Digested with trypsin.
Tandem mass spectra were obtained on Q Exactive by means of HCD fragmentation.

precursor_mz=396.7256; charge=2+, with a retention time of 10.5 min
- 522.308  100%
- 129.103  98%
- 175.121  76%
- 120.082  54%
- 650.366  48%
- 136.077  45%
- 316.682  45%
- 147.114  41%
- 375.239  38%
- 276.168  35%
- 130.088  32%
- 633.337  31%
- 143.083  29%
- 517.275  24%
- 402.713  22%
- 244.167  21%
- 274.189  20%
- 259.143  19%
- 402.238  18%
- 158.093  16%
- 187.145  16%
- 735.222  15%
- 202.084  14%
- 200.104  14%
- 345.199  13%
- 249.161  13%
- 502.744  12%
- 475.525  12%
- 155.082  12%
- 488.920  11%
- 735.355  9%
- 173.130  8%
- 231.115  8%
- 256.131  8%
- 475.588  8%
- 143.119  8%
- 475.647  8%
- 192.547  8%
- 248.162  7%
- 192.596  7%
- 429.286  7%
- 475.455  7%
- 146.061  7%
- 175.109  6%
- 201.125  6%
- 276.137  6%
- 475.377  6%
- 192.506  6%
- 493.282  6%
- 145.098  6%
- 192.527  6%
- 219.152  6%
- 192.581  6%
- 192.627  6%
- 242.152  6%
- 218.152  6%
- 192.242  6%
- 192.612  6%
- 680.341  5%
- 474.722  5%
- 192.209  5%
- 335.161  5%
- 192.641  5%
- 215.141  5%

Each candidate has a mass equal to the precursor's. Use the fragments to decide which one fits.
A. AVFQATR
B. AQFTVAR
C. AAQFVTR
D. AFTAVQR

Answer: C
b and y ions with a match: 3 for A, 2 for B, 7 for C and 2 for D.

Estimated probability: 99%
Annotation: 522.308 (y4+), 175.121 (y1+), 120.082 (F immonium), 650.366 (y5+), 316.682 (y5-H2O++), 375.239 (y3+), 276.168 (y2+), 633.337 (y5-NH3+), 143.083 (b2+), 517.275 (b5+), 259.143 (y2-NH3+), 158.093 (y1-NH3+), 200.104 (int AQ), 173.130 (int VT-CO), 201.125 (int VT), 276.137 (int QF)